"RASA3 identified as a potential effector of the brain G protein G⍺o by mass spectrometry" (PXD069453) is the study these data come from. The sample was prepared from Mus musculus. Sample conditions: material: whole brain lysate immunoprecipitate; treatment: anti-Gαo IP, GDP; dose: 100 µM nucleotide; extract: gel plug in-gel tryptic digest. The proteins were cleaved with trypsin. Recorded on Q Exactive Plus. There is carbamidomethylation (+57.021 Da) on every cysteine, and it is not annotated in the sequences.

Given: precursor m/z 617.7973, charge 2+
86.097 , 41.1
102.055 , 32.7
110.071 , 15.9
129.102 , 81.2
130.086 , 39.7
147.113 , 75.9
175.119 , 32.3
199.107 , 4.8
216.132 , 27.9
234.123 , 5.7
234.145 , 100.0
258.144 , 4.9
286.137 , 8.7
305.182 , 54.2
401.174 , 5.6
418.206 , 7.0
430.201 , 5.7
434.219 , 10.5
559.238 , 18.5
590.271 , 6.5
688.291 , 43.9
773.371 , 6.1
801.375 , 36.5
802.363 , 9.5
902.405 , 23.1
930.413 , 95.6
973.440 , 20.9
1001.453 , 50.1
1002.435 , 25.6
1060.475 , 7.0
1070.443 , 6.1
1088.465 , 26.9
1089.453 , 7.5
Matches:
- GRSEEELEASK: 99%
Mods: none | Molecular formula: C49H83N15O22 | Theoretical neutral mass: 1233.5837 Da | Error: -3.0 ppm | Matched intensity: 79% | Bond coverage: 7 of 10 | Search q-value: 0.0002 | Precursor neutral mass: 1233.580 Da | Order taken from the database: G1-E4
Fragment assignments:
* 86.097 = imm L/I
* 102.055 = imm E
* 129.102 = y1-18
* 130.086 = y1-17
* 147.113 = y1
* 216.132 = y2-18
* 234.145 = y2
* 305.182 = y3
* 430.201 = b4
* 434.219 = y4
* 559.238 = b5
* 688.291 = b6
* 801.375 = b7
* 930.413 = b8
* 1001.453 = b9
* 1088.465 = b10